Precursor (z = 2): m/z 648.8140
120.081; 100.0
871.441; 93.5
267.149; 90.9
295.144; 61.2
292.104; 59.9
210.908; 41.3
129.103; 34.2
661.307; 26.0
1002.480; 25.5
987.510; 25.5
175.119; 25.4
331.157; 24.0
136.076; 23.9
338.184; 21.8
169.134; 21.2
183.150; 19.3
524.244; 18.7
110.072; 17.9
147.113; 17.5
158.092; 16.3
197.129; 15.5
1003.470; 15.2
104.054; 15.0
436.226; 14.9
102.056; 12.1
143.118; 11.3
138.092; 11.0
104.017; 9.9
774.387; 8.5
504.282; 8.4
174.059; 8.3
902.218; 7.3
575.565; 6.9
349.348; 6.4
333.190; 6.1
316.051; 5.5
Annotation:
102.056	E immonium
104.054	M immonium
110.072	H immonium
120.081	F immonium
136.076	Y immonium
158.092	y1-NH3
175.119	y1
267.149	a2
295.144	b2
331.157	y5++
338.184	y2
436.226	y7++
524.244	y4
661.307	y5
774.387	y6
871.441	y7
1002.480	y8
Best hit: FFMPIHGEYR (0.99)
Calculated mass: 1295.6121 Da
Error: +1.0 ppm
Matched intensity: 64%
Bonds covered: 7 of 9
From protein: Ribonuclease J1 (rnjA, Q45493)
Precursor neutral mass: 1295.613 Da
Stretches of unproven order: G7-E8

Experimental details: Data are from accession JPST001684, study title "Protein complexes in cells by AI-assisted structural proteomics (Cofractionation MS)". Derived from Bacillus subtilis subsp. subtilis str. 168. Sample details: strain: 168. Protein cleavage by trypsin. The instrument used was Q Exactive.